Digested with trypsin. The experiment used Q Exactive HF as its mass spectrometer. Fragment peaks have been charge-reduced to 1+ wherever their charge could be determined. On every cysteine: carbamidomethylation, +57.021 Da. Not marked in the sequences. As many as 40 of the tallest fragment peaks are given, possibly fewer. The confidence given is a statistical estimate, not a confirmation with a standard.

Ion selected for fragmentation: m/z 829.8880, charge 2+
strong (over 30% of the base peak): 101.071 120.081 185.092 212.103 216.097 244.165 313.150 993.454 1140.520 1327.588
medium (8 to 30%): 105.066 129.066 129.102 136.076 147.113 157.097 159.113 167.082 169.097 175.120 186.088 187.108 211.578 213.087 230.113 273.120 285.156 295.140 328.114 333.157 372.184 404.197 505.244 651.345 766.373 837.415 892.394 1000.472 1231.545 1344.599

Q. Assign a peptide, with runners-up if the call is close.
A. VSQGFFTMQQTCPK - 99%

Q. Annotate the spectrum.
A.
147.11 y1
244.17 y2
404.20 y3
505.24 y4
892.39 y7
993.45 y8
1140.52 y9
1344.60 y11
187.11 b2
372.18 b4
129.10 y1-H2O
1327.59 y11-NH3
169.10 b2-H2O
159.11 a2
186.09 int. QG
212.10 int. QT-H2O
216.10 int. SQ
230.11 int. QT
273.12 int. SQG
333.16 int. QGF
101.07 imm. Q
120.08 imm. F

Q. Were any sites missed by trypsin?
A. No.